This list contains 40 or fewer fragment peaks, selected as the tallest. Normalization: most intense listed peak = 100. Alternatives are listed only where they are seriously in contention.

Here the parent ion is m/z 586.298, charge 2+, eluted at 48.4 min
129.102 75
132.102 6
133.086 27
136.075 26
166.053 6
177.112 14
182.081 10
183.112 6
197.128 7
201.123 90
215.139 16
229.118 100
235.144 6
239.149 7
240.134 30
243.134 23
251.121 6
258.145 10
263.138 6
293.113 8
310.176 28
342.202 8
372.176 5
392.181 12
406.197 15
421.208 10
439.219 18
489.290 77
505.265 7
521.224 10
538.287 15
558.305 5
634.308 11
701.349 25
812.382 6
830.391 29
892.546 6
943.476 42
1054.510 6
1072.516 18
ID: VEIEYVEKY
Match confidence: very high, 99%
Not ruled out: none close
PTMs: none
Calculated mass: 1170.5809 Da
Bond coverage: 8 of 8
Source protein: Ribosome biogenesis protein WDR12 (WDR12, Q9GZL7)
Observed mass: 1170.581 Da
Residues whose order the peaks leave open: none
Ion assignments: y(1) at 182.08; y(2) at 310.18; y(3) at 439.22; y(4) at 538.29; y(5) at 701.35; y(6) at 830.39; y(7) at 943.48; y(8) at 1072.52; b(2) at 229.12; b(3) at 342.20; b(5) at 634.31; y(3)-18 at 421.21; y(6)-18 at 812.38; y(8)-18 at 1054.51; a(2) at 201.12; EI-28 internal at 215.14; YV-28 internal at 235.14; EK-18 internal at 240.13; EI internal at 243.13; EK internal at 258.15; YV internal at 263.14; EY internal at 293.11; EIE internal at 372.18; EYV internal at 392.18; IEY internal at 406.20; IEYV internal at 505.27; EYVE internal at 521.22; imm(Y) at 136.08

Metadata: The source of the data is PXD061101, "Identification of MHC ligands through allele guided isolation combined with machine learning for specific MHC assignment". organism=Homo sapiens. Recorded for this sample: strain: LP-1; material: cell line MHC class I immunopeptides; extract: 35% acetonitrile C18 elution. The workflow contained no protease digestion step. For these measurements the instrument was Q Exactive and fragmentation was done by HCD.